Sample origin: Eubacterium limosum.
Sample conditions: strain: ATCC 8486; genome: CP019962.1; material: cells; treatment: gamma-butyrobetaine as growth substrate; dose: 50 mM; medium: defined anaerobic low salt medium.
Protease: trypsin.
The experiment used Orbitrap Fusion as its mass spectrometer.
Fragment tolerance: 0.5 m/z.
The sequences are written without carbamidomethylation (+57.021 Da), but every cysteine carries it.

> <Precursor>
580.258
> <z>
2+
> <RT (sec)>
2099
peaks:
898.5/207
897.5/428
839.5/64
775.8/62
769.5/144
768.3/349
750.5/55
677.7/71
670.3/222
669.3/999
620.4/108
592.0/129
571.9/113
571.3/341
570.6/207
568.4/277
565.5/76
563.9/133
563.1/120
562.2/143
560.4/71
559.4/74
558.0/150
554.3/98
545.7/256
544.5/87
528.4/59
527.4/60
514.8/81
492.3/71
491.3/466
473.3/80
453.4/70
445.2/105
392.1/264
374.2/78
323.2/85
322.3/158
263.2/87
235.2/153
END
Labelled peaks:
m/z 322.3: y(2) +FR
m/z 453.4: y(3) +M
m/z 568.4: y(4) +D
m/z 669.3: y(5) +T
m/z 768.3: y(6) +V
m/z 897.5: y(7) +E
m/z 263.2: b(2) +N(deam)F
m/z 392.1: b(3) +E
m/z 491.3: b(4) +V
m/z 750.5: y(6)-H2O
m/z 374.2: b(3)-H2O
m/z 473.3: b(4)-H2O
m/z 235.2: a(2)
m/z 571.3: p-H2O++
m/z 492.3: b(4) 13C
m/z 670.3: y(5) 13C
m/z 769.5: y(6) 13C
m/z 898.5: y(7) 13C
Match: N(deam)FEVTDMFR
Confidence: secure
Matched intensity: 65%; Neutral mass: 1158.501 Da; Stretches of unproven order: N1-F2, F8-R9